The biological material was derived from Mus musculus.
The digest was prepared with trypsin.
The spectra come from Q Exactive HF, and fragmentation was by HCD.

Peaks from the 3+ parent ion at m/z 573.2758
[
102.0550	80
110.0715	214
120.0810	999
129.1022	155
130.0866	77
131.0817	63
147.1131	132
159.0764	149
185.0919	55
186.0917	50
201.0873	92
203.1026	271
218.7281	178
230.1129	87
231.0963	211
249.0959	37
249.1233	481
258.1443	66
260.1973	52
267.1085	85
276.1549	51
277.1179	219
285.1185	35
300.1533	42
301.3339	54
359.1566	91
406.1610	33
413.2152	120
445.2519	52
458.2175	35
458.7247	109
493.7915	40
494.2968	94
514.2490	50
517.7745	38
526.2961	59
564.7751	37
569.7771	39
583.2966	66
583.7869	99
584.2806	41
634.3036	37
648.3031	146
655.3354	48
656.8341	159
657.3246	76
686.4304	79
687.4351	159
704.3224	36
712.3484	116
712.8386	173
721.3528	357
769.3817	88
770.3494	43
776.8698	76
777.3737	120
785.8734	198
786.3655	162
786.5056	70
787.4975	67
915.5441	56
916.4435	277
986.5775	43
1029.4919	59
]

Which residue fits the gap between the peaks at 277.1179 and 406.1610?
A residue mass of 129.0426, that of glutamate (E), matches the observed gap of 129.0431.

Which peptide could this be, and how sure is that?
#1 FEEFMTRHQVHEK [99%]

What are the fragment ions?
immonium F: 120.0810
a2: 249.1233
y11²⁺: 721.3528
b2: 277.1179
immonium H: 110.0715
y12²⁺: 785.8734
b12²⁺: 786.3655
y10²⁺: 656.8341
y1-H2O: 129.1022
y1: 147.1131
y3: 413.2152
y12-H2O²⁺ 13C: 777.3737
y11-H2O²⁺: 712.3484
HE internal: 267.1085
immonium E: 102.0550
y1-NH3: 130.0866
y12-H2O²⁺: 776.8698
y2-H2O: 258.1443
y9²⁺: 583.2966
y2: 276.1549
y8²⁺: 517.7745
HE-H2O internal: 249.0959
b3: 406.1610

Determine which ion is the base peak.
m/z 120.0810 corresponds to immonium F, i.e. the immonium ion of phenylalanine.

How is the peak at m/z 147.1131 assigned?
At m/z 147.1131: y1, corresponding to the last residue (K), charge 1+.

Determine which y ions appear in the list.
y1, y2, y3, y8, y9, y10, y11 and y12.